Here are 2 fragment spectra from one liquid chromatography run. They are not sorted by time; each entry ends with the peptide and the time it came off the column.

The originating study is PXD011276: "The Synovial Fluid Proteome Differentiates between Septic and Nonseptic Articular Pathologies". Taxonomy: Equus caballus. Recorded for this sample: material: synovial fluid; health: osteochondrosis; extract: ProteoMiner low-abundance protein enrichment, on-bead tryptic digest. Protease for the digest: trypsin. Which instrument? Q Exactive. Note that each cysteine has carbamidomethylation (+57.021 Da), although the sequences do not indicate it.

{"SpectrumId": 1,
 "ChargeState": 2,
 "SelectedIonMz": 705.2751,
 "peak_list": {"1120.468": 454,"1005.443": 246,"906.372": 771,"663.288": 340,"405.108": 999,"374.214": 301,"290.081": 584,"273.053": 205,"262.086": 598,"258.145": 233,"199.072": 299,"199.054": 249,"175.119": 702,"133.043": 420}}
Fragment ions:
- 175.119: y1 +R
- 374.214: y3 +AQ
- 663.288: y5 +CE
- 906.372: y7 +NE
- 1005.443: y8 +V
- 1120.468: y9 +D
- 290.081: b2 +CE
- 405.108: b3 +D
- 133.043: a1
- 262.086: a2
Peptide: CEDVNECEAQR [99%]
Elution time: 17.3 minutes

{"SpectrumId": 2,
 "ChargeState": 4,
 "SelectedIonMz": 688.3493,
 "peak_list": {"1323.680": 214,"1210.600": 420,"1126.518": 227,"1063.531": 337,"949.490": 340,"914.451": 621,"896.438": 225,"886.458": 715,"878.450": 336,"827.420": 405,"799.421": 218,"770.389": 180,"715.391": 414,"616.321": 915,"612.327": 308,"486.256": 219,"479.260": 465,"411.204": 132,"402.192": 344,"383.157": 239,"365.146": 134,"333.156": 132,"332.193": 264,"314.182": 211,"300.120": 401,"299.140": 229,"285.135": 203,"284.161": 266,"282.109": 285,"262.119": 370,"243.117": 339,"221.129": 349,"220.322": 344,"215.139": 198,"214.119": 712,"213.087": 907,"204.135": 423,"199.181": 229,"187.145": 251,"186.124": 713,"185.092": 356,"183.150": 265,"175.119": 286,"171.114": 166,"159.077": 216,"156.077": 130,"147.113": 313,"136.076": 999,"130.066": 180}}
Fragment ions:
- 147.113: y1 +K
- 204.135: y2 +G
- 332.193: y3 +Q
- 479.260: y4 +F
- 616.321: y5 +H
- 715.391: y6 +V
- 878.450: y7 +Y
- 949.490: y8 +A
- 1063.531: y9 +N
- 1210.600: y10 +F
- 1323.680: y11 +L
- 402.192: b3 +MNR
- 612.327: b5 +PL
- 770.389: b7 +TG
- 827.420: b8 +G
- 914.451: b9 +S
- 186.124: y2-H2O
- 314.182: y3-H2O
- 896.438: b9-H2O
- 799.421: a8
- 886.458: a9
- 159.077: int. TG
- 185.092: int. SP
- 187.145: int. LT-CO
- 213.087: int. PD
- 215.139: int. LT
- 262.119: int. FN
- 282.109: int. SPD-H2O
- 285.135: int. HF
- 300.120: int. SPD
- 333.156: int. FNA
- 136.076: imm(Y)
Peptide: MNRPLTGGSPDSTLLFNAYVHFQGK [99%]
Elution time: 50.2 minutes